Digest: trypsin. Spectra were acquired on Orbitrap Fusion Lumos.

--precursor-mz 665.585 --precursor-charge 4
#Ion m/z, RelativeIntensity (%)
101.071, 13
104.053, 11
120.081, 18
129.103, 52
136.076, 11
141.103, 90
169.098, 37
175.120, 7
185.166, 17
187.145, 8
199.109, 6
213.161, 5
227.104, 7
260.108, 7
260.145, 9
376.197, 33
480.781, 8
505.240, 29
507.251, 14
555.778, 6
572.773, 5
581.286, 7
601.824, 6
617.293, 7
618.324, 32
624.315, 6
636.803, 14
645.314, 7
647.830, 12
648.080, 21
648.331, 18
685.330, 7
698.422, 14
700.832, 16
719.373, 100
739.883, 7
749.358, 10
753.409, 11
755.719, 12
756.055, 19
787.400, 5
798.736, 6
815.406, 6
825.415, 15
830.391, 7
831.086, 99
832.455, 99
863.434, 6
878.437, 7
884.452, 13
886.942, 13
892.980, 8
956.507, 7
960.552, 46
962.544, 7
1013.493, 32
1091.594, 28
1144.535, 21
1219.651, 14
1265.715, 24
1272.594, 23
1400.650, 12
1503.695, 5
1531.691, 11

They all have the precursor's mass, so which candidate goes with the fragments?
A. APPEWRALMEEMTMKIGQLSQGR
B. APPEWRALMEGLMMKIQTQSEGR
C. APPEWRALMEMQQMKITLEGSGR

Answer: C (APPEWRALMEMQQMKITLEGSGR). Per candidate, the matched b and y ions number 7 for A, 8 for B and 16 for C.

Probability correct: 0.99
Interpreted peaks:
101.071	immonium Q
104.053	immonium M
141.103	a2
169.098	b2
175.120	y1
199.109	int. PE-CO
227.104	int. PE
260.108	int. MQ
260.145	int. MK
376.197	y4
480.781	y9++
505.240	y5
618.324	y6
647.830	y22++++
648.080	y22++++ M+1
648.331	y22++++ M+2
719.373	y7
739.883	y13++
753.409	int. PEWRAL
755.719	y19+++
756.055	y19+++ M+1
798.736	y20+++
831.086	y21+++
832.455	y8
863.434	y22+++
960.552	y9
1091.594	y10
1219.651	y11